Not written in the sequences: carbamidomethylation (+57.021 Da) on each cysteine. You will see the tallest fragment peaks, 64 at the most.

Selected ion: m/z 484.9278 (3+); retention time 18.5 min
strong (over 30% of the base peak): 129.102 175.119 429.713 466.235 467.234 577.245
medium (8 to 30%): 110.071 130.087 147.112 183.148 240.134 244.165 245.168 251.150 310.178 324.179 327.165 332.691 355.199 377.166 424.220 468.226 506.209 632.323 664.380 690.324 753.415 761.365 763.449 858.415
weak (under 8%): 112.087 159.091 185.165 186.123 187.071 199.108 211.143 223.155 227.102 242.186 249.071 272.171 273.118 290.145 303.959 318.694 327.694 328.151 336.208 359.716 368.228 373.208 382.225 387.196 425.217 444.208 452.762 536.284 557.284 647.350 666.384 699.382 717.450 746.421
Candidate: KVLHGEVIAEKDD (confidence 0.99)
Modified residues: none
Formula: C63H105N17O22
Monoisotopic mass: 1451.7620 Da
Matched intensity: 19%
Bond coverage: 6 of 12
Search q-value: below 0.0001
Source protein: Very-long-chain (3R)-3-hydroxyacyl-CoA dehydratase 1 (Hacd1, Q9QY80)
Species: Mus musculus
Order taken from the database: K1-E6
Peak assignments: 110.071 (H immonium) | 211.143 (b2-NH3) | 249.071 (y2) | 324.179 (b6-NH3²⁺) | 332.691 (b6²⁺) | 377.166 (y3) | 382.225 (b7²⁺) | 506.209 (y4) | 577.245 (y5) | 647.350 (b6-NH3) | 664.380 (b6) | 690.324 (y6) | 746.421 (b7-NH3) | 763.449 (b7)

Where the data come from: Species: Mus musculus. Proteolysis was carried out with trypsin. Recorded with HCD fragmentation (instrument: Q Exactive HF).